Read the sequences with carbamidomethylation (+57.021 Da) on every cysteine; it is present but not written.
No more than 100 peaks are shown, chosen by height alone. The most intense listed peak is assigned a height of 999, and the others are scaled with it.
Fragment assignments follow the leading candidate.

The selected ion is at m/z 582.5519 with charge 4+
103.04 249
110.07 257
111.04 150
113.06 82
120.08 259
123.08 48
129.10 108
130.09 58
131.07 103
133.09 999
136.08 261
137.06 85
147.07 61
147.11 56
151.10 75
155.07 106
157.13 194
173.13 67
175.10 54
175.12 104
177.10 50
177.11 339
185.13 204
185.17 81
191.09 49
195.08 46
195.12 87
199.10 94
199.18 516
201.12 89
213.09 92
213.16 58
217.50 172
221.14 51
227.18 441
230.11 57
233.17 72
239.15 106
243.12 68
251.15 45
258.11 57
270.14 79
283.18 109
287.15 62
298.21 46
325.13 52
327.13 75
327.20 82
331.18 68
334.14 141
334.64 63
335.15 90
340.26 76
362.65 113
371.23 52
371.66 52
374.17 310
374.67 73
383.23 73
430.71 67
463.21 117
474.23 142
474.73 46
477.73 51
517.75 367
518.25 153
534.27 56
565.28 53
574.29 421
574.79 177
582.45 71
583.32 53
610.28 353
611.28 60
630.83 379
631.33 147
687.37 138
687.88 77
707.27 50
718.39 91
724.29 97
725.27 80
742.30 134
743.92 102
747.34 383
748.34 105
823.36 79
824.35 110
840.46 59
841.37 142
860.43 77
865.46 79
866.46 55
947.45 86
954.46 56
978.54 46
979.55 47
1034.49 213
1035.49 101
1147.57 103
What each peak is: 110.07 imm. H | 120.08 imm. F | 173.13 internal LS-CO | 175.12 y1+ | 185.17 internal VL-CO | 199.18 internal LL-CO | 201.12 internal LS | 213.09 internal PD | 213.16 internal VL | 227.18 internal LL | 230.11 a2+ | 251.15 internal IH | 258.11 b2+ | 327.13 internal PDN | 335.15 y2+ | 340.26 internal LLL | 371.23 internal TGVL | 374.17 y5++ | 374.67 y5++ isotope | 430.71 y6++ | 463.21 y3+ | 474.23 y7++ | 474.73 y7++ isotope | 517.75 y8++ | 518.25 y8++ isotope | 565.28 y9-H2O++ | 574.29 y9++ | 574.79 y9++ isotope | 610.28 y4+ | 611.28 y4+ isotope | 630.83 y10++ | 631.33 y10++ isotope | 687.37 y11++ | 687.88 y11++ isotope | 724.29 b7-H2O+ | 725.27 b7-NH3+ | 742.30 b7+ | 743.92 y12++ | 747.34 y5+ | 748.34 y5+ isotope | 823.36 b8-H2O+ | 824.35 b8-NH3+ | 841.37 b8+ | 860.43 y6+ | 947.45 y7+ | 954.46 b9+ | 1034.49 y8+ | 1035.49 y8+ isotope | 1147.57 y9+
Putative peptide: QEPDNTGVLLLLSSIHFQCR
Estimated confidence: high
Mods: only the fixed ones
Calculated monoisotopic mass: 2326.1740 Da
Error: +1.9 ppm
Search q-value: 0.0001
Source protein: UDP-N-acetylglucosamine--peptide N-acetylglucosaminyltransferase 110 kDa subunit (OGT, O15294)
Stretches of unproven order: Q1-E2, P3-G7

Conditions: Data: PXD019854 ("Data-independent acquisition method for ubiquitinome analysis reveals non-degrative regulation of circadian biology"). The sample is from Homo sapiens. Proteolytic enzyme: trypsin. Instrument = Q Exactive; fragmentation = HCD.